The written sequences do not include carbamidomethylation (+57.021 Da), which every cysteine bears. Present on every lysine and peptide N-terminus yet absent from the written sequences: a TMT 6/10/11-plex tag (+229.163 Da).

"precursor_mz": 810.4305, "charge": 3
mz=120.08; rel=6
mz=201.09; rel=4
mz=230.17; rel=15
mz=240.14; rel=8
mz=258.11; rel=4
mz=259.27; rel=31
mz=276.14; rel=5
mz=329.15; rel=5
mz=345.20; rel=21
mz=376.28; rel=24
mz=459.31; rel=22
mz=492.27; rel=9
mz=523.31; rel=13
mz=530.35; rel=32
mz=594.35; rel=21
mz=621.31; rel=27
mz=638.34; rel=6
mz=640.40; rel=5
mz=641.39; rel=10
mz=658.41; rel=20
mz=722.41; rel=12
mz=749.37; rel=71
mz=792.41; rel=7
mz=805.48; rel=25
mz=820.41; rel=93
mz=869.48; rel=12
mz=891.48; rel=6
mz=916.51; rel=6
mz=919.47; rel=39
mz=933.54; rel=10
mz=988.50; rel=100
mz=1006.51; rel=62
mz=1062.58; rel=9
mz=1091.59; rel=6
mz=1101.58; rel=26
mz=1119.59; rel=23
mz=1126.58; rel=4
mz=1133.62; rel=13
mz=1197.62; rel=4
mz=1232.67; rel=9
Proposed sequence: N[Deamidated]FEQAVSIIAEQFQAM[Oxidation]K
Confidence: near certain, 99%
Mods: deamidation on N1 and oxidation on M16 | Theoretical neutral mass: 2428.2714 Da | Error: -0.7 ppm | Backbone bonds with an ion: 15 of 16 | Source protein: Probable inactive metalloprotease YmfF (ymfF, O31764)
Labelled peaks: 376.28 [y1], 523.31 [y2], 594.35 [y3], 722.41 [y4], 869.48 [y5], 1126.58 [y7], 1197.62 [y8], 345.20 [b1], 492.27 [b2], 621.31 [b3], 749.37 [b4], 820.41 [b5], 919.47 [b6], 1006.51 [b7], 1119.59 [b8], 1232.67 [b9], 459.31 [y2-CH4SO], 530.35 [y3-CH4SO], 658.41 [y4-CH4SO], 805.48 [y5-CH4SO], 933.54 [y6-CH4SO], 1062.58 [y7-CH4SO], 1133.62 [y8-CH4SO], 988.50 [b7-H2O], 1101.58 [b8-H2O], 792.41 [a5], 891.48 [a6], 1091.59 [a8], 201.09 [internal-AE], 258.11 [internal-EQ], 276.14 [internal-QF], 329.15 [internal-EQA], 120.08 [immonium F], 230.17 [tag ion]

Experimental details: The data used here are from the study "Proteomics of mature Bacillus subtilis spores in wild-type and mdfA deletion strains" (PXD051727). Organism(s): Bacillus subtilis PY79. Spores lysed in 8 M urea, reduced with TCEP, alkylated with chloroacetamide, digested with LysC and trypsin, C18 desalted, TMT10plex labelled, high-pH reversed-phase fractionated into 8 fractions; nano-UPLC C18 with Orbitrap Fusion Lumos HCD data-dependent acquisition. Sample conditions: strain: PY79; material: mature spores; extract: high pH reversed-phase peptide fraction; fraction: 7. The digest was prepared with trypsin.